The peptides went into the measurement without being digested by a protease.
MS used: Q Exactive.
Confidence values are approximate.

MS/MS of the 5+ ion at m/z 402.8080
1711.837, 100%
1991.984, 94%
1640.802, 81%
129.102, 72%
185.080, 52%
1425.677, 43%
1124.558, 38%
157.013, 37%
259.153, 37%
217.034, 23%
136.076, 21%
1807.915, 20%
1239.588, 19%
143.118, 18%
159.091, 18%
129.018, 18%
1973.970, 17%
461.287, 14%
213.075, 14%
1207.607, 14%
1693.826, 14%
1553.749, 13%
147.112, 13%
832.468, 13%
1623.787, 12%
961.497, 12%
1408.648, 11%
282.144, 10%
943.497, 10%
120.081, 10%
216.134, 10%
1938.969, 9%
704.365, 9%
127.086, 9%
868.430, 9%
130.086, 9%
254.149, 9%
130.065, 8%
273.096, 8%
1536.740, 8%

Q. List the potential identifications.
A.
  QGLASKWDYEKNEWKK, probability 99%

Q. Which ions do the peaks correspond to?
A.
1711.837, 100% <y13>
1991.984, 94% <?>
1640.802, 81% <y12>
129.102, 72% <y1-H2O>
185.080, 52% <?>
1425.677, 43% <y10>
1124.558, 38% <y8>
157.013, 37% <?>
259.153, 37% <?>
217.034, 23% <?>
136.076, 21% <Imm-Y>
1807.915, 20% <y14-NH3>
1239.588, 19% <y9>
143.118, 18% <?>
159.091, 18% <Imm-W>
129.018, 18% <?>
1973.970, 17% <?>
461.287, 14% <y3>
213.075, 14% <?>
1207.607, 14% <?>
1693.826, 14% <y13-H2O>
1553.749, 13% <y11>
147.112, 13% <y1>
832.468, 13% <y6>
1623.787, 12% <y12-NH3>
961.497, 12% <y7>
1408.648, 11% <y10-NH3>
282.144, 10% <b3-NH3>
943.497, 10% <y7-H2O>
120.081, 10% <?>
216.134, 10% <SK internal>
1938.969, 9% <?>
704.365, 9% <y5>
127.086, 9% <?>
868.430, 9% <b8-H2O>
130.086, 9% <y1-NH3>
254.149, 9% <?>
130.065, 8% <?>
273.096, 8% <?>
1536.740, 8% <y11-NH3>

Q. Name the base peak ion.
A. Peak at m/z 1711.837, assigned y13: the last 13 residues (ASKWDYEKNEWKK), charge 1+.